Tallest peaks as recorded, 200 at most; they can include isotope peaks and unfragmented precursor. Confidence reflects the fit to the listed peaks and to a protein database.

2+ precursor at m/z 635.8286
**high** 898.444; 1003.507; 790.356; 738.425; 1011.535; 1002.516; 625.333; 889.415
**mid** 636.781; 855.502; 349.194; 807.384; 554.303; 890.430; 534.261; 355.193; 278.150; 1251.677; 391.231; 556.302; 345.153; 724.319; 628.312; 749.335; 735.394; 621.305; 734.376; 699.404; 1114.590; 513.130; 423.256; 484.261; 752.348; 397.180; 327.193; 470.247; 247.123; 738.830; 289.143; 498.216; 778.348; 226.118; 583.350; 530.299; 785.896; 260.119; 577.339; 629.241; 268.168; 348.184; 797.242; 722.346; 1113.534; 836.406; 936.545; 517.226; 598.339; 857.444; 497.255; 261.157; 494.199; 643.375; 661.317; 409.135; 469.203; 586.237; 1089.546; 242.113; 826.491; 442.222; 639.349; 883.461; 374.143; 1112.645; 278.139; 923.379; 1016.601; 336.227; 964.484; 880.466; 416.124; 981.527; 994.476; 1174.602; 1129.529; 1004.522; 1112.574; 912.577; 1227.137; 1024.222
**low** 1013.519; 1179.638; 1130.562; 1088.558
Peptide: SATLC(cam)LAYLMK, 50%; SATLC(cam)IAYLMK, 50%
Observed mass: 1269.643 Da
Marked peaks for the first candidate: y7 = 898.444, y6 = 738.425, y8 = 1011.535, y5 = 625.333, y4 = 554.303, b4-H2O = 355.193, y2 = 278.150, y3 = 391.231, internal C(cam)LA = 345.153, b6-H2O = 628.312, b3 = 260.119, b3-H2O = 242.113, y9 = 1112.574

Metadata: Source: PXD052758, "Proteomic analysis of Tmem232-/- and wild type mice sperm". The sample derives from Mus musculus. Sample conditions: material: sperm from caudal epididymis; time: 8 weeks old; multiplexed genotypes: Tmem232 knockout and wild type. Proteins were cut into peptides with trypsin. The spectra were recorded on timsTOF Pro. Fragments with a clear isotope pattern were recalculated as singly charged ions.